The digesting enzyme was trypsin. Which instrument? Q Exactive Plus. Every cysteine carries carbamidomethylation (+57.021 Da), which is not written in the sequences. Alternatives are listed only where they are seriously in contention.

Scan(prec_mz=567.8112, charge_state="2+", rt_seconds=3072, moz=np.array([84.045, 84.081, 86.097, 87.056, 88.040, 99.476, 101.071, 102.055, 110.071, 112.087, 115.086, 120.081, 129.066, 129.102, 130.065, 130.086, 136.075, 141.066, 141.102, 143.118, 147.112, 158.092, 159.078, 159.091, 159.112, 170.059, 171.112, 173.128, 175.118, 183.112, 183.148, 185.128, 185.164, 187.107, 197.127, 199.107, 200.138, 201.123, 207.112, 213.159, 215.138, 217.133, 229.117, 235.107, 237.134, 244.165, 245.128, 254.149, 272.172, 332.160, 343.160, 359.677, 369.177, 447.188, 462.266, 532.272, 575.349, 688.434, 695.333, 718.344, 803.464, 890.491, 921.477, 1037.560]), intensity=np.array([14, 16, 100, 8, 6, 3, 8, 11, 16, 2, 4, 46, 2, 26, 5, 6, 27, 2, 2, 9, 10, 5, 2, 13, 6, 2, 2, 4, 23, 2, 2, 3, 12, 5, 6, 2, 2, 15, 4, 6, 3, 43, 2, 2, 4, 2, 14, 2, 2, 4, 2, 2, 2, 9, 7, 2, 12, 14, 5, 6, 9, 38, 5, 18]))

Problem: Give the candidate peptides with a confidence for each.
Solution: PFSDIITSVR
How sure: very strong

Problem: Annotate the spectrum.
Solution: 86.097 [immonium L/I]; 120.081 [immonium F]; 217.133 [a2]; 890.491 [y8]; 175.118 [y1]; 1037.560 [y9]; 201.123 [int. DI-CO]; 688.434 [y6]; 245.128 [b2]; 575.349 [y5]; 803.464 [y7]; 447.188 [b4]; 462.266 [y4]; 197.127 [int. IT-H2O]; 159.112 [int. SV-CO]; 88.040 [immonium D]; 187.107 [int. SV]; 158.092 [y1-NH3]; 332.160 [b3]; 207.112 [int. FS-CO]; 215.138 [int. IT]; 229.117 [int. DI]; 112.087 [immonium R-NH3]; 235.107 [int. FS]